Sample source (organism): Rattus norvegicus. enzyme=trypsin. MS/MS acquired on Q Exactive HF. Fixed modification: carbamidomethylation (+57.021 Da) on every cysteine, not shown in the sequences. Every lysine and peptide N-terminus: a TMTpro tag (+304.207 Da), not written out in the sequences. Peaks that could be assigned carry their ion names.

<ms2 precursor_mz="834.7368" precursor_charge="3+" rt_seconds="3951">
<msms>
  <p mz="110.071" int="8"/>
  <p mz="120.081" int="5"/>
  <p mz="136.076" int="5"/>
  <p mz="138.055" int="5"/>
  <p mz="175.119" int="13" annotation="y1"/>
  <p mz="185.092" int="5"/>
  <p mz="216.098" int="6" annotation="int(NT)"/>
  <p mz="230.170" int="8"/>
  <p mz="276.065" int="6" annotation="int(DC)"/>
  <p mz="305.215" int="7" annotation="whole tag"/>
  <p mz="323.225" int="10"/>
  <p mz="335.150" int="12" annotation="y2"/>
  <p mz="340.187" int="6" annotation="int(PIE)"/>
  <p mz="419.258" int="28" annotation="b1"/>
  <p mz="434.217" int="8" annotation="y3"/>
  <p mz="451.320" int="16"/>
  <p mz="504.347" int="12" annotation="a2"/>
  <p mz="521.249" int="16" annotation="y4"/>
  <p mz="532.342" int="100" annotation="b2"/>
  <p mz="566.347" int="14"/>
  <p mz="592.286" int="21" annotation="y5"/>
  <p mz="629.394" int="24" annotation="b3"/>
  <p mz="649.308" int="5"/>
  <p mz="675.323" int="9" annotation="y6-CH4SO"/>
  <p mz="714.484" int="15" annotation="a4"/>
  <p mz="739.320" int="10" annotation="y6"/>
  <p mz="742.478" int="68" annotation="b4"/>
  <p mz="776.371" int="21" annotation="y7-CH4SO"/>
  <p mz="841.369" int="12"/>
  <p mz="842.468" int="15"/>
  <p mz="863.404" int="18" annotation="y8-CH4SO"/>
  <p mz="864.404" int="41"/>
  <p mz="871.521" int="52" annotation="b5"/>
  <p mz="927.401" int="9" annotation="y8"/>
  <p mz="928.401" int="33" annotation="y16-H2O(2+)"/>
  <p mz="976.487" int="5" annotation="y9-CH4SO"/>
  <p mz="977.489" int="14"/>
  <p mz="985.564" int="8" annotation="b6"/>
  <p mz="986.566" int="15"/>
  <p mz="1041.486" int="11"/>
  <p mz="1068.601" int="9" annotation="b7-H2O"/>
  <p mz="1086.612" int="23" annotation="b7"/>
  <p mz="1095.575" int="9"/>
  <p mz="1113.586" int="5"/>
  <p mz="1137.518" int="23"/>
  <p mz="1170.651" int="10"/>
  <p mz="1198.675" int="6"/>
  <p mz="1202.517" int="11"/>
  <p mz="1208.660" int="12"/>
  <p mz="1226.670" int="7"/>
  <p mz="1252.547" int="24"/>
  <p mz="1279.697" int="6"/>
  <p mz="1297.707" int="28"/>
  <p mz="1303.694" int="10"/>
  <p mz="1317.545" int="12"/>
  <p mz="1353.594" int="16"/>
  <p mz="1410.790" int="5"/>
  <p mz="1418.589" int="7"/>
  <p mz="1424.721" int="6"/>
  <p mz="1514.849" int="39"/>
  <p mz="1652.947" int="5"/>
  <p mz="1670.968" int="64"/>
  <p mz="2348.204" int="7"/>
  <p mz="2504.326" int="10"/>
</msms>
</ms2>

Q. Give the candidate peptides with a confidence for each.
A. NLPIENTTDCLSTM(+15.99)ASVCR - very high

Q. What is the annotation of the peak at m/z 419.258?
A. m/z 419.258 is labelled b1, which refers to the first residue (N), charge 1+.